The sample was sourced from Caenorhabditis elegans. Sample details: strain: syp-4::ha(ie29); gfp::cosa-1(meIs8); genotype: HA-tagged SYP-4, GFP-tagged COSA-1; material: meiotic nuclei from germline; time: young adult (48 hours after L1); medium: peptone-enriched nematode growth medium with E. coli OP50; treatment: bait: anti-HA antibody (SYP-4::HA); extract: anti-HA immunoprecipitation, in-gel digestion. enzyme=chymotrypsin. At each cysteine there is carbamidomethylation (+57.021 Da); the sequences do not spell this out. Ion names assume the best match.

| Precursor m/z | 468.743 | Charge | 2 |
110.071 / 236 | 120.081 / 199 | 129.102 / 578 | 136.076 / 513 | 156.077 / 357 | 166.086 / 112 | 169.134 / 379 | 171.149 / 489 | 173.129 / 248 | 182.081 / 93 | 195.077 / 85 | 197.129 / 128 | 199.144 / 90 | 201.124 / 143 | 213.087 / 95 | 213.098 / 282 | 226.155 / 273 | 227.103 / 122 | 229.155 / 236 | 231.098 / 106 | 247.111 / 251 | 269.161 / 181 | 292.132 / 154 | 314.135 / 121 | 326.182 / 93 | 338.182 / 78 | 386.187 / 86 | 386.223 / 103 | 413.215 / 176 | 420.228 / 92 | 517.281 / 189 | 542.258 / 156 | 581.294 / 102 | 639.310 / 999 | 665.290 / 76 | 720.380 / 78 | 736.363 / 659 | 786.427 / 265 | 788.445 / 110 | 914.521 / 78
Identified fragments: 639.31: y6; 736.36: y7; 156.08: y1; 213.10: y2; 173.13: a2; 110.07: imm(H); 413.22: y4; 542.26: y5; 201.12: b2; 314.14: internal PES; 581.29: internal PPESLG; 326.18: y3
Proposed peptide: LSPPESLGH
How sure: 99%
Mods: none
Elemental formula: C41H65N11O14
Monoisotopic mass: 935.4712 Da
Explained intensity: 41%
Protein: Translocon Sec61/SecY plug domain-containing protein (sec-61.a, O18239)
Organism: Caenorhabditis elegans